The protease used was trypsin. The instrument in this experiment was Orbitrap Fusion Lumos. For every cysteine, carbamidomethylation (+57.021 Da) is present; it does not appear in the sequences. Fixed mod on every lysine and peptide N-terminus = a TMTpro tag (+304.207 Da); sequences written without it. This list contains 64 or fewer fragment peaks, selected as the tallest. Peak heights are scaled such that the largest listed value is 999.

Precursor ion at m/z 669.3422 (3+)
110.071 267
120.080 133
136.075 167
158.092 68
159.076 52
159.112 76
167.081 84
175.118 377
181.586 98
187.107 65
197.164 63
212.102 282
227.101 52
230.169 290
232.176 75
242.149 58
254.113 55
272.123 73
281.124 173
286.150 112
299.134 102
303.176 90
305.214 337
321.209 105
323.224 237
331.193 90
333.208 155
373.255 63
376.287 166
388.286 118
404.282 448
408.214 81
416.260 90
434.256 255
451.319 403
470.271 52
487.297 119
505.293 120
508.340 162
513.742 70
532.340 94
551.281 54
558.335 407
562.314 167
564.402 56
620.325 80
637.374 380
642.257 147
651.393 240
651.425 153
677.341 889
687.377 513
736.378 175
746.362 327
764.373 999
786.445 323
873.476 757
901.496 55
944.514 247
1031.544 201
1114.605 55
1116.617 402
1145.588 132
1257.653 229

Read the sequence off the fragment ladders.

From precursor m/z 669.3422 and charge 3+, the neutral mass comes to 2005.005 Da.

y series, C-terminal residue first, counted from water plus a proton (19.018):
y1 175.118: +156.100 = R
y2 303.176: +128.058 = Q
y3 416.260: +113.084 = L/I
y4 487.297: +71.037 = A
y5 558.335: +71.038 = A
y6 687.377: +129.042 = E
y7 786.445: +99.068 = V
y8 873.476: +87.031 = S
y9 944.514: +71.038 = A
y10 1031.544: +87.030 = S
y11 1145.588: +114.044 = N
Intact peptide (MH+) less the final y ion: 860.42 = a stretch of undetermined residues

b ions in order from the N-terminus, measured from a proton (1.007):
b1 434.256: +433.249 = E with the terminal +304.21
b2 505.293: +71.037 = A
b3 562.314: +57.021 = G
b4 677.341: +115.027 = D
b5 764.373: +87.032 = S

Across the two ladders, b 764.373 to the complement of y 1145.588: 97.06 = P

The matched sequence, EAGDSPNSASVEAALQR, has a theoretical mass of 2005.004 Da. The steps do not tell L from I, so the letters chosen there are not shown by the ladders.

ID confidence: 99%
Assigned peaks: b5 (764.373); b4 (677.341); y8 (873.476); y6 (687.377); y5 (558.335); y1 (175.118); cleaved tag (305.214); b5-H2O (746.362); y7 (786.445); internal PN (212.102); b1 (434.256); y9 (944.514); y10 (1031.544); a5 (736.378); internal SPN-H2O (281.124); b3 (562.314); y11 (1145.588); b2 (505.293); y4 (487.297); y2-NH3 (286.150); internal SPN (299.134); y3 (416.260); y2 (303.176); internal SV-CO (159.112); internal EAA (272.123); y1-NH3 (158.092); internal SV (187.107); internal LQ (242.149); internal EAA-H2O (254.113); internal SA (159.076); y4-NH3 (470.271)